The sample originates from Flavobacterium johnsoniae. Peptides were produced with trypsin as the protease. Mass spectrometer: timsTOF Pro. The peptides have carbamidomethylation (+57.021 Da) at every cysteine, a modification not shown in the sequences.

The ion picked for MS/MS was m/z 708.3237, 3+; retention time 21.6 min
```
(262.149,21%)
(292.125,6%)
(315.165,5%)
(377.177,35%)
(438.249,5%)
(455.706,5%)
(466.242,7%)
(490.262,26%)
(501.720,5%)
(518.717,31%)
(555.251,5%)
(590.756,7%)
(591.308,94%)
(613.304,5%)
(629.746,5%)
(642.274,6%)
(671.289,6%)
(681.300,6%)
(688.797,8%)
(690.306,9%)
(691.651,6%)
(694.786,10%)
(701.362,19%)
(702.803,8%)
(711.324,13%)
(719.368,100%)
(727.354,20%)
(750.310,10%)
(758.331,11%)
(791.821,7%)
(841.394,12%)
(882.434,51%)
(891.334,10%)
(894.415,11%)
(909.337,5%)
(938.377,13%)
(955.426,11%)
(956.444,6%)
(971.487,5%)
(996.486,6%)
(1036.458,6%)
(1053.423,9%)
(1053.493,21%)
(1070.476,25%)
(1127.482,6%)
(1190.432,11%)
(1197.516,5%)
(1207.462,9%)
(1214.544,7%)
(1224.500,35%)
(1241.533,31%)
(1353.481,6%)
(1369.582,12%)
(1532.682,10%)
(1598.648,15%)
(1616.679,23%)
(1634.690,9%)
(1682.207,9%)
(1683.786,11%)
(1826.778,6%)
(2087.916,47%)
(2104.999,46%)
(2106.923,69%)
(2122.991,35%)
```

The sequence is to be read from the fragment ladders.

The precursor ion (m/z 708.3237, charge 3+) has a neutral mass of 2121.949 Da.

With water plus a proton (19.018) as the starting point, the y ladder from the C-terminus reads:
y2 262.149: +243.131 = a gap, perhaps D + K, or R + S
y3 377.177: +115.028 = D
y4 490.262: +113.085 = L/I
y5 591.308: +101.046 = T
y6 719.368: +128.060 = Q
y7 882.434: +163.066 = Y
y8 996.486: +114.052 = N
y9 1053.493: +57.007 = G
Intact peptide (MH+) less the final y ion: 1069.46 = a gap of unknown composition

The b ions, taken from the N-terminus, build up from a proton (1.007):
b(n) 466.242: +465.235 = a gap of unknown composition
b(n) 613.304: +147.062 = F
b(n) 727.354: +114.050 = N
b(n) 841.394: +114.040 = N
b(n) 955.426: +114.032 = N
b(n) 1127.482: +172.056 = a gap, perhaps D + G
b(n) 1241.533: +114.051 = N

Given the precursor mass, the b ion at 955.426 and the y ion at 1053.493 break bonds that are 115.04 apart: D

Sequence with mass gaps: {465.235}FNNNDGNYQTLD{243.131}. Leu and Ile weigh the same, so both are written L.

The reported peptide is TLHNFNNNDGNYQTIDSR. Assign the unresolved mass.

- TLHN: calculated 465.234, observed 465.235
- SR: calculated 243.133, observed 243.131
Its calculated mass is 2121.946 Da, and the precursor gives 2121.949.

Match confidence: 99%
Annotated peaks:
ion	m/z
y2+	262.15
y3+	377.18
a4+	438.25
b4+	466.24
y4+	490.26
b10-H2O++	555.25
y5+	591.31
b5+	613.30
y12-NH3++	690.31
y6-H2O+	701.36
b12++	702.80
y6+	719.37
b6+	727.35
b13-NH3++	758.33
b7+	841.39
y7+	882.43
b8+	955.43
y8+	996.49
y9-NH3+	1036.46
b9-NH3+	1053.42
y9+	1053.49
b9+	1070.48
b10+	1127.48
b11-NH3+	1224.50
b11+	1241.53
b14-NH3+	1616.68